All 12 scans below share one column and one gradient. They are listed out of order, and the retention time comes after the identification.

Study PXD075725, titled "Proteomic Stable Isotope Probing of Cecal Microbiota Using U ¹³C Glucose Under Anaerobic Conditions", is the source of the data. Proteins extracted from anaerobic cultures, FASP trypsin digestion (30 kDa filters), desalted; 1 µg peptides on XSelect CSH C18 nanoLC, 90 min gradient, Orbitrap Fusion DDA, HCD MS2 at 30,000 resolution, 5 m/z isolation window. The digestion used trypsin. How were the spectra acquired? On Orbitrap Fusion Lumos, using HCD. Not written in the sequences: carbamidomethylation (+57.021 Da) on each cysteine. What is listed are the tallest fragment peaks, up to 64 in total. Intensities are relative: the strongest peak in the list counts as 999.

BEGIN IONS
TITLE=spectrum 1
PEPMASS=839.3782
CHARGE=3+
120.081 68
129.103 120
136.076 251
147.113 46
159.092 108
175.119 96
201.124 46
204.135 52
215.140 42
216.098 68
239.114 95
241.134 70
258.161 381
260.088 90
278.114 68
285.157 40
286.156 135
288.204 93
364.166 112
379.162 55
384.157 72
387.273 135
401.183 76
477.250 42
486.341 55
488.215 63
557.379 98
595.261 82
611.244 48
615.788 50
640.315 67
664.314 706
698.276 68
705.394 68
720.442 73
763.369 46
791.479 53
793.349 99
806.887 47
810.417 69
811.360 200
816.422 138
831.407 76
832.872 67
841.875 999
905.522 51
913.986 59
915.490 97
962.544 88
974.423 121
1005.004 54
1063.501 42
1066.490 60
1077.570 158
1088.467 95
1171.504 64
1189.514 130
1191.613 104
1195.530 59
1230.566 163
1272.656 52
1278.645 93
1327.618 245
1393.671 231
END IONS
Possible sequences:
1. THADADSLYNTPPCYGIYICGK	very high
Ion assignments: 147.11 = y1; 204.14 = y2; 364.17 = y3; 477.25 = y4; 640.32 = y5; 810.42 = y7; 1230.57 = y10; 615.79 = y10(2+); 1327.62 = y11; 664.31 = y11(2+); 239.11 = b2; 611.24 = b6; 698.28 = b7; 811.36 = b8; 974.42 = b9; 1088.47 = b10; 1189.51 = b11; 595.26 = b11(2+); 129.10 = y1-H2O; 793.35 = b8-H2O; 1171.50 = b11-H2O; 379.16 = internal-YNT; 136.08 = immonium Y
Elution time: 52.7 minutes

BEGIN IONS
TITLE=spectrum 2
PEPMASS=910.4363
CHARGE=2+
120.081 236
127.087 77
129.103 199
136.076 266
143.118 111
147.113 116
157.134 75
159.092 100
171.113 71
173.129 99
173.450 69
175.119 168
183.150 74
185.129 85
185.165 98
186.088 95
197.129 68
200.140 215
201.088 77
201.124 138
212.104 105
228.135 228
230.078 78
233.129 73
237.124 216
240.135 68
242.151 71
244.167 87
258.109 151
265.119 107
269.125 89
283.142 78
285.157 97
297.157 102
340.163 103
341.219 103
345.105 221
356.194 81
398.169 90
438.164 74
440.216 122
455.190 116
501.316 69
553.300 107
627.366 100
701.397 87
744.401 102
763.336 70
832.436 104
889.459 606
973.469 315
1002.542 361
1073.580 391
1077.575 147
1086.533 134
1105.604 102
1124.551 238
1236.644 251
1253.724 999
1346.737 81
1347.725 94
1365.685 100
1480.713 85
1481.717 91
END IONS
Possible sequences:
1. GPNADEYALGMAELAAAR	very high
Ion assignments: 175.12 = y1; 501.32 = y5; 701.40 = y7; 832.44 = y8; 889.46 = y9; 1002.54 = y10; 1073.58 = y11; 1236.64 = y12; 1365.69 = y13; 1480.71 = y14; 269.13 = b3; 340.16 = b4; 455.19 = b5; 438.16 = b5-NH3; 127.09 = a2; 242.15 = internal-ALG; 283.14 = internal-PNA; 398.17 = internal-PNAD; 136.08 = immonium Y; 1481.72 = y14 iso1
Elution time: 68.0 minutes

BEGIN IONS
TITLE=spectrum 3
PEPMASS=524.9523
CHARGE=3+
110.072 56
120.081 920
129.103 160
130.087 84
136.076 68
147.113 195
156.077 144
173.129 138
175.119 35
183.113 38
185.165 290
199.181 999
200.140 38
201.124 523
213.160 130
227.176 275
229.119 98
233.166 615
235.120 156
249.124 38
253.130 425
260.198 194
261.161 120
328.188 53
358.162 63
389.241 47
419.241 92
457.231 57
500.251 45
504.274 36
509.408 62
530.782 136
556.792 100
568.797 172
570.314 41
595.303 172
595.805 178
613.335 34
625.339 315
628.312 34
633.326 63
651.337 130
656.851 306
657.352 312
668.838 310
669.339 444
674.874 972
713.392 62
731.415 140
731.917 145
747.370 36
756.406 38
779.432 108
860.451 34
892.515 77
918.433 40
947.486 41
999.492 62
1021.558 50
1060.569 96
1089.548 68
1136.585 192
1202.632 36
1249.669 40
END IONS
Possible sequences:
1. FLSLLNEKDFLPH	very high
Ion assignments: 156.08 = y1; 253.13 = y2; 628.31 = y5; 756.41 = y6; 999.49 = y8; 500.25 = y8(2+); 556.79 = y9(2+); 613.34 = y10(2+); 656.85 = y11(2+); 713.39 = y12(2+); 261.16 = b2; 1060.57 = b9; 235.12 = y2-H2O; 595.81 = b10-NH3(2+); 233.17 = a2; 110.07 = immonium H; 120.08 = immonium F; 657.35 = y11(2+) iso1
Elution time: 71.8 minutes

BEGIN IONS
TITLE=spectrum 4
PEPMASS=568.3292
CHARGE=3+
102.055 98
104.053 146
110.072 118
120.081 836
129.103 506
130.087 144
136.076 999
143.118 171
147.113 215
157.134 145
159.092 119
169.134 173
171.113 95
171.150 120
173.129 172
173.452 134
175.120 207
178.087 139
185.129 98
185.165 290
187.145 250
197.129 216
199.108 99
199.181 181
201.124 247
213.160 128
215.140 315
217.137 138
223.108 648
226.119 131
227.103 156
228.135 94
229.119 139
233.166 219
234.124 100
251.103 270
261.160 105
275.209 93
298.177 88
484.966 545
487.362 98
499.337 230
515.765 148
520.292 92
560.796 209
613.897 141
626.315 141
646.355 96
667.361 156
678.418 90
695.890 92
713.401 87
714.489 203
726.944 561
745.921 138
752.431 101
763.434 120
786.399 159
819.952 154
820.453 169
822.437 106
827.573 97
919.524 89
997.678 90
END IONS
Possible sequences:
1. YSPEGTAGIINIVLKK	very high
Ion assignments: 147.11 = y1; 275.21 = y2; 487.36 = y4; 714.49 = y6; 827.57 = y7; 997.68 = y9; 613.90 = y12(2+); 678.42 = y13(2+); 726.94 = y14(2+); 484.97 = y14(3+); 251.10 = b2; 129.10 = y1-H2O; 130.09 = y1-NH3; 223.11 = a2; 102.06 = immonium E; 136.08 = immonium Y
Elution time: 59.6 minutes

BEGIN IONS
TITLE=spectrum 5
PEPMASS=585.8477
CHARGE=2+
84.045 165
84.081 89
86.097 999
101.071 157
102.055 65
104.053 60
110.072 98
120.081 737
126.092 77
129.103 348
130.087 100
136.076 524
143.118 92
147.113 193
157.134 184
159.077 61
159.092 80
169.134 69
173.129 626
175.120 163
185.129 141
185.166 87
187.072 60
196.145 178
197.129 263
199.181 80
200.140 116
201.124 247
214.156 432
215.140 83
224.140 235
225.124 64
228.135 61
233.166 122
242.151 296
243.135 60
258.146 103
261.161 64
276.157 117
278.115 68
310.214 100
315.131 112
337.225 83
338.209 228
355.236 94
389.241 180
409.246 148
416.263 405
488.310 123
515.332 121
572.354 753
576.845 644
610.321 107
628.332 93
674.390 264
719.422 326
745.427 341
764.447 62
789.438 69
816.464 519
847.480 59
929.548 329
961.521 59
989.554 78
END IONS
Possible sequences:
1. QLIAAWVLEK	very high
Ion assignments: 147.11 = y1; 276.16 = y2; 389.24 = y3; 488.31 = y4; 674.39 = y5; 745.43 = y6; 816.46 = y7; 929.55 = y8; 242.15 = b2; 355.24 = b3; 129.10 = y1-H2O; 130.09 = y1-NH3; 258.15 = y2-H2O; 224.14 = b2-H2O; 225.12 = b2-NH3; 337.23 = b3-H2O; 338.21 = b3-NH3; 409.25 = b4-NH3; 764.45 = b7-H2O; 101.07 = a1; 214.16 = a2; 576.85 = p-H2O(2+); 157.13 = internal-IA-CO; 185.13 = internal-IA; 215.14 = internal-LE-CO; 243.14 = internal-LE; 84.05 = immonium E-H2O; 84.08 = immonium K-NH3; 86.10 = immonium L/I; 102.06 = immonium E; 159.09 = immonium W
Likely co-fragmented peptide: TVGEQLYNQFGVGLAR, charge 3, m/z 584.64; its peaks: 175.12 = y1; 201.12 = b2; 416.26 = y4; 515.33 = y5; 572.35 = y6; 628.33 = b6; 719.42 = y7; 847.48 = y8; 961.52 = y9
Elution time: 62.4 minutes

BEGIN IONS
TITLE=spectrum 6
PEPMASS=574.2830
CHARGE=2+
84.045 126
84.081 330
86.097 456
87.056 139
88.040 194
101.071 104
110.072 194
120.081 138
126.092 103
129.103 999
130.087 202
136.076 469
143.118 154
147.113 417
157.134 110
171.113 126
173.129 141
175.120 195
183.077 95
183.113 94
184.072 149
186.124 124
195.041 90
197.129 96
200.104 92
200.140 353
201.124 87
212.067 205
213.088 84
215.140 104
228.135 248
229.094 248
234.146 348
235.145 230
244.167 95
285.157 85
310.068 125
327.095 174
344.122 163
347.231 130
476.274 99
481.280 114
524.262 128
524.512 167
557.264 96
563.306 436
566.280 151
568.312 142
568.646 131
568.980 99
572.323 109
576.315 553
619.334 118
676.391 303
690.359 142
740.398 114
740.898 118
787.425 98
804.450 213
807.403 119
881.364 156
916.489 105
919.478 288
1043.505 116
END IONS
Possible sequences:
1. NNDQLSEISK	very high
Ion assignments: 147.11 = y1; 234.15 = y2; 347.23 = y3; 476.27 = y4; 563.31 = y5; 676.39 = y6; 804.45 = y7; 919.48 = y8; 229.09 = b2; 344.12 = b3; 129.10 = y1-H2O; 130.09 = y1-NH3; 787.43 = y7-NH3; 212.07 = b2-NH3; 327.10 = b3-NH3; 87.06 = a1; 84.05 = immonium E-H2O; 84.08 = immonium K-NH3; 86.10 = immonium L/I; 88.04 = immonium D; 101.07 = immonium Q
Elution time: 15.0 minutes

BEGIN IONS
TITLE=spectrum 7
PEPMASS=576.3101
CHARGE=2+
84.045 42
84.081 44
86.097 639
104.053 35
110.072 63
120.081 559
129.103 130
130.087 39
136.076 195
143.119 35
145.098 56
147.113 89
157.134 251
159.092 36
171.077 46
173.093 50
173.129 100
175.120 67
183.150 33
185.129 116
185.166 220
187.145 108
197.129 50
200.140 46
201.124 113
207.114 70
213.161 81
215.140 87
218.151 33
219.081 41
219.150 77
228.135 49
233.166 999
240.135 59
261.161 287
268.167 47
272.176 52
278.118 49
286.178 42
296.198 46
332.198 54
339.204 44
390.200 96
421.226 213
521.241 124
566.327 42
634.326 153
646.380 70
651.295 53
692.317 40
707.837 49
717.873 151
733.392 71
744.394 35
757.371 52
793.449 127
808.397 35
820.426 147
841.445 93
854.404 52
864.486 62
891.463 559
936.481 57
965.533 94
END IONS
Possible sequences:
1. FIASVIMNEK	very high
Ion assignments: 147.11 = y1; 390.20 = y3; 521.24 = y4; 634.33 = y5; 733.39 = y6; 820.43 = y7; 891.46 = y8; 261.16 = b2; 332.20 = b3; 129.10 = y1-H2O; 130.09 = y1-NH3; 233.17 = a2; 157.13 = internal-IA-CO; 185.13 = internal-IA; 185.17 = internal-VI-CO; 213.16 = internal-VI; 84.05 = immonium E-H2O; 84.08 = immonium K-NH3; 86.10 = immonium L/I; 104.05 = immonium M; 120.08 = immonium F
Elution time: 42.8 minutes

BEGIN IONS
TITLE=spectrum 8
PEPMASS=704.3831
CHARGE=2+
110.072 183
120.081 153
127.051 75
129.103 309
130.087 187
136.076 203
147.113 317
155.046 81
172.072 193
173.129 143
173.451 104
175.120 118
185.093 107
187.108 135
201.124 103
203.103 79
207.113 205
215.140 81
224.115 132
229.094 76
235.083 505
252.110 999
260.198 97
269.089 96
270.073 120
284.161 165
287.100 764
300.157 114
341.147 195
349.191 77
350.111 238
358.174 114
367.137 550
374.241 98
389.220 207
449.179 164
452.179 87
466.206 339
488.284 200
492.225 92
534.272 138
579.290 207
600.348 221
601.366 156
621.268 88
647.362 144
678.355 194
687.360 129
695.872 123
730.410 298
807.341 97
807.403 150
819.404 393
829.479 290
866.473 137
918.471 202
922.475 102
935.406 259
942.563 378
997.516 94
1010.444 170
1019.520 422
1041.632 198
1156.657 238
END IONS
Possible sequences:
1. NHDVLVEINNIK	very high
Ion assignments: 147.11 = y1; 260.20 = y2; 374.24 = y3; 488.28 = y4; 601.37 = y5; 730.41 = y6; 829.48 = y7; 942.56 = y8; 1041.63 = y9; 1156.66 = y10; 647.36 = y11(2+); 252.11 = b2; 367.14 = b3; 466.21 = b4; 579.29 = b5; 678.36 = b6; 807.40 = b7; 129.10 = y1-H2O; 130.09 = y1-NH3; 235.08 = b2-NH3; 350.11 = b3-NH3; 449.18 = b4-NH3; 224.12 = a2; 695.87 = p-NH3(2+); 229.09 = internal-NN; 110.07 = immonium H
Elution time: 35.3 minutes

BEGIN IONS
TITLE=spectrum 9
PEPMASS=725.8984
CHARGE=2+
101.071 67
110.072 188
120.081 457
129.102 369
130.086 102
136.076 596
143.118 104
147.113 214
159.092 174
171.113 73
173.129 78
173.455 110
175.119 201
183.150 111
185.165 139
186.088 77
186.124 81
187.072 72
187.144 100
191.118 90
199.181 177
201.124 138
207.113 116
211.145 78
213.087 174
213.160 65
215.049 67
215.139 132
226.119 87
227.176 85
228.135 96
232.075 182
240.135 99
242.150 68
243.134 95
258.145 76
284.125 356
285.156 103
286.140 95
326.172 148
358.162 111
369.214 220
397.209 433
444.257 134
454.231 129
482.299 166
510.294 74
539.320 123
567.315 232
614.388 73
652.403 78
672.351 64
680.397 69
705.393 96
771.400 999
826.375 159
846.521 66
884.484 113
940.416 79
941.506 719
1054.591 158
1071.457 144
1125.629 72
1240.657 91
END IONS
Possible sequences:
1. LPDAIGIPEEQLR	very high
Ion assignments: 175.12 = y1; 771.40 = y6; 884.48 = y7; 941.51 = y8; 1054.59 = y9; 1125.63 = y10; 1240.66 = y11; 211.15 = b2; 326.17 = b3; 397.21 = b4; 510.29 = b5; 567.32 = b6; 680.40 = b7; 183.15 = a2; 369.21 = a4; 482.30 = a5; 539.32 = a6; 652.40 = a7; 242.15 = internal-AIG; 284.13 = internal-PDA; 454.23 = internal-PDAIG; 101.07 = immonium Q
Elution time: 53.3 minutes

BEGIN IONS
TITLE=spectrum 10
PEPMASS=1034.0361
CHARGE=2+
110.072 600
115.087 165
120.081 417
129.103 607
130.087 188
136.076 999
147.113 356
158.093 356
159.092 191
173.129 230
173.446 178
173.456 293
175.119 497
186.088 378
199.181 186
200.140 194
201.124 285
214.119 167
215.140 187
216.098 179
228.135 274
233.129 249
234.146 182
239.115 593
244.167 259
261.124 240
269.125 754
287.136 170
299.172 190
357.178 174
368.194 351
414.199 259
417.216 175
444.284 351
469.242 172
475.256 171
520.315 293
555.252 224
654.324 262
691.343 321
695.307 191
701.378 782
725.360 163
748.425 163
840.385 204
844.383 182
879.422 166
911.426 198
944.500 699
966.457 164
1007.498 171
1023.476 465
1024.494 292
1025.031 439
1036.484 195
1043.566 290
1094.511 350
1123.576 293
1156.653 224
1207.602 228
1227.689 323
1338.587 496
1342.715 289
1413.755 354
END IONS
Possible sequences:
1. HTTTNVADALVGSVPGLQMR	very high
Ion assignments: 175.12 = y1; 701.38 = y6; 944.50 = y9; 1043.57 = y10; 1156.65 = y11; 1227.69 = y12; 1342.72 = y13; 1413.76 = y14; 239.12 = b2; 555.25 = b5; 654.32 = b6; 725.36 = b7; 840.39 = b8; 911.43 = b9; 1123.58 = b11; 158.09 = y1-NH3; 1025.03 = p-H2O(2+); 299.17 = internal-GLQ; 357.18 = internal-VADA; 110.07 = immonium H
Elution time: 63.2 minutes

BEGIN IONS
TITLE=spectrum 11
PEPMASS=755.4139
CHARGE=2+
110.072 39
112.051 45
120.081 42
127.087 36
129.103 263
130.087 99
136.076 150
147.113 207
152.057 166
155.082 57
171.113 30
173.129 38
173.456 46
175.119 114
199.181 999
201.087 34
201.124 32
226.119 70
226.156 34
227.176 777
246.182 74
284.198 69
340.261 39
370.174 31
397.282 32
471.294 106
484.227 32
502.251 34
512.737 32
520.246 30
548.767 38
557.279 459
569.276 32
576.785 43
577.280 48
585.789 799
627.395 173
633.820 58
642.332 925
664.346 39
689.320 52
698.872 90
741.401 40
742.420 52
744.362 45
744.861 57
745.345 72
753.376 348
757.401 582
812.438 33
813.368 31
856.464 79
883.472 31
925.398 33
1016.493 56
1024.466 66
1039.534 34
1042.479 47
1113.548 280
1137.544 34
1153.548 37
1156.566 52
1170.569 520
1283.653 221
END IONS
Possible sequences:
1. LIIGPCNDRPGAVK	very high
Ion assignments: 147.11 = y1; 246.18 = y2; 471.29 = y5; 627.40 = y6; 742.42 = y7; 856.46 = y8; 1016.49 = y9; 1113.55 = y10; 557.28 = y10(2+); 1170.57 = y11; 585.79 = y11(2+); 1283.65 = y12; 642.33 = y12(2+); 698.87 = y13(2+); 227.18 = b2; 340.26 = b3; 397.28 = b4; 1039.53 = b9; 129.10 = y1-H2O; 130.09 = y1-NH3; 548.77 = y10-NH3(2+); 1153.55 = y11-NH3; 576.79 = y11-H2O(2+); 577.28 = y11-NH3(2+); 633.82 = y12-NH3(2+); 199.18 = a2; 127.09 = internal-GP-CO; 155.08 = internal-GP; 171.11 = internal-IG; 226.12 = internal-PGA; 284.20 = internal-IIG
Elution time: 21.8 minutes

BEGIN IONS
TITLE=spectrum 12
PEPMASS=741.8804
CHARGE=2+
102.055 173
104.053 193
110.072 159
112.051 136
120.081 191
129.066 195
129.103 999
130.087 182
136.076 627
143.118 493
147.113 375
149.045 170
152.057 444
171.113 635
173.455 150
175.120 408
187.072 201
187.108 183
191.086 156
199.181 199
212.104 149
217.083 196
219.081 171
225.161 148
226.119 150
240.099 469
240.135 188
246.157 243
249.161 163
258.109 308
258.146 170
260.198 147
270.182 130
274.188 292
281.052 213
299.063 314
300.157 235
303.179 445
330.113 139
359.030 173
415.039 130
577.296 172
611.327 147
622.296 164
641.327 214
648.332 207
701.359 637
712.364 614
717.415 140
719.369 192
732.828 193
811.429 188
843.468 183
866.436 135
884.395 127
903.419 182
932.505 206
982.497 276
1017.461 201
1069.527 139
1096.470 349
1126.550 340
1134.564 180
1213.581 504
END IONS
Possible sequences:
1. VAVSGSGNVATYTTR	very high
Ion assignments: 175.12 = y1; 641.33 = y5; 712.36 = y6; 811.43 = y7; 982.50 = y9; 1069.53 = y10; 1126.55 = y11; 1213.58 = y12; 171.11 = b2; 270.18 = b3; 143.12 = a2; 240.14 = internal-AVS-H2O; 258.15 = internal-AVS; 136.08 = immonium Y
Elution time: 23.9 minutes